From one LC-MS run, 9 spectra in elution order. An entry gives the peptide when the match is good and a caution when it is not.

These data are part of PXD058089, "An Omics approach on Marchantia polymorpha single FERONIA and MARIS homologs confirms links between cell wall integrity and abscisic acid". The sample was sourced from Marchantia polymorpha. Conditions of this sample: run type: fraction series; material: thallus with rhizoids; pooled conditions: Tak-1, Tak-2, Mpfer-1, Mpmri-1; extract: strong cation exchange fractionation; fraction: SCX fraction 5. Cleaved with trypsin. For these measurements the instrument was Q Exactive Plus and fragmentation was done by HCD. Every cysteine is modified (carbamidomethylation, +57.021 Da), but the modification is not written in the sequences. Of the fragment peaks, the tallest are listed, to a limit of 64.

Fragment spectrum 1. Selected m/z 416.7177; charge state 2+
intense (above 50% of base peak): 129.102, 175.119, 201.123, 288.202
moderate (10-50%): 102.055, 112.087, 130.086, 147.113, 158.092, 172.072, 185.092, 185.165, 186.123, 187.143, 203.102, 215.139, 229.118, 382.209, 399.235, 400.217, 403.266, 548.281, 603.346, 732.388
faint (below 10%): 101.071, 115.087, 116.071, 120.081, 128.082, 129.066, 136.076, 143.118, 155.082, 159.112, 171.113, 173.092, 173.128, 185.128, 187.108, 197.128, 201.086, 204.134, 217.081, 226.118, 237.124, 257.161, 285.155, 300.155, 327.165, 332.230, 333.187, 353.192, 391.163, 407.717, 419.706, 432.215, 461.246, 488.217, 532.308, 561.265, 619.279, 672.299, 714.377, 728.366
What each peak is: 175.119 (y1 +R), 333.187 (y3 +AS), 461.246 (y4 +Q), 548.281 (y5 +S), 172.072 (b2 +NG), 285.155 (b3 +L), 158.092 (y1-NH3), 257.161 (a3), 101.071 (immonium Q), 112.087 (immonium R-NH3)
Rank 1: NGLSQASR (prob. 75%); alternatively something unlisted (prob. 25%)

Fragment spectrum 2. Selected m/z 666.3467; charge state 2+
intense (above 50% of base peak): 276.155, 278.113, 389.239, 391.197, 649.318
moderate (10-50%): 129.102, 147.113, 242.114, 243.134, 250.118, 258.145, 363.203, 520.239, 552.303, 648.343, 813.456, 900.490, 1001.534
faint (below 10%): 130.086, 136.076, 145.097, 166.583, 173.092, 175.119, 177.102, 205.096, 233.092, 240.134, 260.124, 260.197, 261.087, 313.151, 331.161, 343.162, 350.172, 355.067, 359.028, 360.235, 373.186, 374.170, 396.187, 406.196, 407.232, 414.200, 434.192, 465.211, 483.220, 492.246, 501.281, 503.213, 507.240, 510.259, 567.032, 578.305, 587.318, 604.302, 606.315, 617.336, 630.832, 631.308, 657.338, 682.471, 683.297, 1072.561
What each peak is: 175.119 (y1 +R), 360.235 (y3 +GK), 617.336 (y6 +AAD), 813.456 (y8 +PV), 407.232 (y8(2+)), 900.490 (y9 +S), 1001.534 (y10 +T), 587.318 (y12(2+) +TA), 630.832 (y13(2+) +S), 260.124 (b3 +AST), 331.161 (b4 +A), 578.305 (y12-H2O(2+)), 242.114 (b3-H2O), 313.151 (b4-H2O), 414.200 (b5-H2O), 657.338 (parent-H2O(2+))
Rank 1: ASTATSPVAADGKR (prob. 95%)
PTMs: none | Backbone bonds with an ion: 9 of 13 | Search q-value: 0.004 | Order not fixed by the main ion series: P7-V8, A9-D11, G12-K13

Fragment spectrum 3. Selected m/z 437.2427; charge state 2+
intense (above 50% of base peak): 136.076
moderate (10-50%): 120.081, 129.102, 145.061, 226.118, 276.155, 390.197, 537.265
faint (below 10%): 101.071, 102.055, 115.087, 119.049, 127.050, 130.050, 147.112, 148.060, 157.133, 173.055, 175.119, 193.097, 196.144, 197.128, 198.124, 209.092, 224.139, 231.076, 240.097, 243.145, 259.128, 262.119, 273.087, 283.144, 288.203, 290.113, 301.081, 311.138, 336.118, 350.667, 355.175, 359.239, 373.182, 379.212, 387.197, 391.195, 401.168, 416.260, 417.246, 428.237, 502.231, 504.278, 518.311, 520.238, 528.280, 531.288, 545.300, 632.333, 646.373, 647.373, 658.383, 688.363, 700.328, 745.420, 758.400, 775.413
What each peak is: 175.119 (y1 +R), 359.239 (y3 +LA), 531.288 (y5 +GD), 632.333 (y6 +T), 745.420 (y7 +L), 224.139 (b2-H2O), 101.071 (a1), 428.237 (parent-H2O(2+))
Rank 1: QLTGDLAR (prob. 85%); alternatively something unlisted (prob. 15%)
PTMs: none | Backbone bonds with an ion: 5 of 7 | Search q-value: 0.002 | Order not fixed by the main ion series: G4-D5, L6-A7
Probable second peptide in the scan: DGYFNKE/2 at m/z 436.69, with 148.060 (y1), 173.055 (b2), 276.155 (y2), 336.118 (b3), 390.197 (y3), 537.265 (y4), 700.328 (y5)

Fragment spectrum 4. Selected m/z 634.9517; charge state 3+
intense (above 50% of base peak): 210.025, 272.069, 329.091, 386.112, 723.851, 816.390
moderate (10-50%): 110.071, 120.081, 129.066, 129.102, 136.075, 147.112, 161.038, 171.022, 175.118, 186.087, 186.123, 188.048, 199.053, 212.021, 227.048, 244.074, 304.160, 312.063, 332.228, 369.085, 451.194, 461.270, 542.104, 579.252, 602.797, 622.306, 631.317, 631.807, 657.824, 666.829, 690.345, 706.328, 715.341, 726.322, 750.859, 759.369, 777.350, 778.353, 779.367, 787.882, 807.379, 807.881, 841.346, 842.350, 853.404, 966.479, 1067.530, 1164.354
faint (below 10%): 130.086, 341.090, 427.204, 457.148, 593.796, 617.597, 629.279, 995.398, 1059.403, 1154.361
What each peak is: none made
Rank 1: unknown

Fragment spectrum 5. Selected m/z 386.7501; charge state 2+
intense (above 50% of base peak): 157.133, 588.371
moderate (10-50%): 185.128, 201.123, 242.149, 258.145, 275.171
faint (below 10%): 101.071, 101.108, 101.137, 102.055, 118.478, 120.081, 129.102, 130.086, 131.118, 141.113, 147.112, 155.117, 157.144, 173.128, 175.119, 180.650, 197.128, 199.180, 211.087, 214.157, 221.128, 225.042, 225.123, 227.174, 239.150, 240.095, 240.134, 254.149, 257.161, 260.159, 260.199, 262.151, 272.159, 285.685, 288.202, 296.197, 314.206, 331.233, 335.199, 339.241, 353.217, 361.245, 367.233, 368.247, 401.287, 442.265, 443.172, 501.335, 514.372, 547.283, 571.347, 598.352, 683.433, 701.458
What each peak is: 147.112 (y1 +K), 275.171 (y2 +Q), 501.335 (y4 +IL), 588.371 (y5 +S), 701.458 (y6 +L), 185.128 (b2 +AL), 272.159 (b3 +S), 129.102 (y1-H2O), 130.086 (y1-NH3), 257.161 (y2-H2O), 258.145 (y2-NH3), 571.347 (y5-NH3), 285.685 (y5-H2O(2+)), 254.149 (b3-H2O), 367.233 (b4-H2O), 157.133 (a2), 173.128 (int. LS-CO), 199.180 (int. IL-CO), 201.123 (int. LS), 214.157 (int. LQ-CO), 227.174 (int. IL), 242.149 (int. LQ), 296.197 (int. LSI-H2O), 314.206 (int. LSI), 442.265 (int. SILQ), 101.071 (immonium Q), 101.108 (immonium K)
Rank 1: ALSILQK (prob. 75%); alternatively something unlisted (prob. 25%)

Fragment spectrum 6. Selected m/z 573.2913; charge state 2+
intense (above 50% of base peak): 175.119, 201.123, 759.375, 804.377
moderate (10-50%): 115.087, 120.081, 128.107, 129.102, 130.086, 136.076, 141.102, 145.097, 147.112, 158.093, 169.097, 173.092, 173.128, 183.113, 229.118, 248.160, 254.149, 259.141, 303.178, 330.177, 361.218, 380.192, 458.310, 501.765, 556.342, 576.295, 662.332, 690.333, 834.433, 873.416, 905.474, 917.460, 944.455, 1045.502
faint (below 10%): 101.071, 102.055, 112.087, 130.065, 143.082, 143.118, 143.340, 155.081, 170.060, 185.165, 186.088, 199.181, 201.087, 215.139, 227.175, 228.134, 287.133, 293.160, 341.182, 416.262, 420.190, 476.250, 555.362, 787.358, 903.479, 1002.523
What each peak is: 175.119 (y1 +R), 303.178 (y2 +Q), 416.262 (y3 +I), 576.295 (y4 +C), 690.333 (y5 +N), 804.377 (y6 +N), 917.460 (y7 +L), 229.118 (b2 +DL), 158.093 (y1-NH3), 787.358 (y6-NH3), 201.123 (a2), 101.071 (immonium Q), 112.087 (immonium R-NH3)
Rank 1: DLLNNCIQR (prob. 99%)
PTMs: only the fixed ones | Backbone bonds with an ion: 7 of 8 | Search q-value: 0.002 | Order not fixed by the main ion series: D1-L2
Probable second peptide in the scan: VTANPWDVSR/2 at m/z 572.79, with 361.218 (y3), 759.375 (y6), 873.416 (y7), 944.455 (y8), 1045.502 (y9)

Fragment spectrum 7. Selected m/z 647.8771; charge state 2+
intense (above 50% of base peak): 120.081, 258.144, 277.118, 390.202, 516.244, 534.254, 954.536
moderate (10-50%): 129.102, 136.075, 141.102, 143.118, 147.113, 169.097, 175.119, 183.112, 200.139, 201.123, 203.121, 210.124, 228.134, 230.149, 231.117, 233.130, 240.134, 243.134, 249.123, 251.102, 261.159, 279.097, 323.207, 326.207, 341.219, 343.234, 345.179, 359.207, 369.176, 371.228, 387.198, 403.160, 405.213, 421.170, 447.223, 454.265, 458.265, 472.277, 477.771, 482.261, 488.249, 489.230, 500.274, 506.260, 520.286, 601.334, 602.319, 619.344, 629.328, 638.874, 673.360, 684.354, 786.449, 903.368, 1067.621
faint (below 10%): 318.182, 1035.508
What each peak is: 175.119 (y1 +R), 602.319 (y5), 673.360 (y6 +A), 786.449 (y7 +L), 954.536 (y9 +PA), 477.771 (y9(2+)), 1067.621 (y10 +L), 228.134 (b2 +QV), 341.219 (b3 +L), 210.124 (b2-H2O), 323.207 (b3-H2O), 200.139 (a2), 638.874 (parent-H2O(2+))
Rank 1: QVLPALAQVAER (prob. 85%); alternatively something unlisted (prob. 15%)
PTMs: none | Backbone bonds with an ion: 6 of 11 | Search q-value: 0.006 | Order not fixed by the main ion series: Q1-V2, P4-A5, Q8-E11

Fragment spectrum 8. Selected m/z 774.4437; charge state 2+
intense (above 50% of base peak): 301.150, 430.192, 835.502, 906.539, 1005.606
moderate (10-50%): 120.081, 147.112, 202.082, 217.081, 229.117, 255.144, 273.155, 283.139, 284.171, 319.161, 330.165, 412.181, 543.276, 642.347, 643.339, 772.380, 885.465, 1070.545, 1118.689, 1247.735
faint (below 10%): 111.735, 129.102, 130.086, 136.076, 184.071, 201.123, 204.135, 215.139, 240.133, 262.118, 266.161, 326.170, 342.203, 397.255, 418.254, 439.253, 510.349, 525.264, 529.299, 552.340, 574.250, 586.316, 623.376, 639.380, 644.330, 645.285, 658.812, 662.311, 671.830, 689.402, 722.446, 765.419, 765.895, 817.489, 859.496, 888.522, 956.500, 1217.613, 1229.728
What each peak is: none made
Rank 1: none found
A peptide near this m/z would explain some peaks: TDIFNALEGGPLDGK/2 at m/z 773.89, with 147.112 (y1), 204.135 (y2), 217.081 (b2), 319.161 (y3), 330.165 (b3), 529.299 (y5), 586.316 (y6), 643.339 (y7), 662.311 (b6), 772.380 (y8), 885.465 (y9), 956.500 (y10), 1070.545 (y11), 1217.613 (y12)

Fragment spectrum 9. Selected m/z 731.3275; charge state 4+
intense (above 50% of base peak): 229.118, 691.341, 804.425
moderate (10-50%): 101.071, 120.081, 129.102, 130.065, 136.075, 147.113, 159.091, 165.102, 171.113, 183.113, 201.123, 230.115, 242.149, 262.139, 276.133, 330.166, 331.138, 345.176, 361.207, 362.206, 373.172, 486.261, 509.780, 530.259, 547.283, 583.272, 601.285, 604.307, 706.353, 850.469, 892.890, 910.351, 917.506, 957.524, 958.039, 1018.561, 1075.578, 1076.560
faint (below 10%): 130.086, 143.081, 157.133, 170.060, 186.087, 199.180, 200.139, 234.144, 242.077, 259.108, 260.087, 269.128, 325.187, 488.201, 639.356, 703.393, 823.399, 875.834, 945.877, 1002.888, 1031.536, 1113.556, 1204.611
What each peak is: none made
Rank 1: unassigned
A peptide near this m/z would explain some peaks: GSDLLGLTTQEGPAFDLLQSK/3 at m/z 730.71, with 147.113 (y1), 234.144 (y2), 260.087 (b3), 362.206 (y3), 373.172 (b4), 703.393 (y6), 850.469 (y7), 1018.561 (y9), 1075.578 (y10)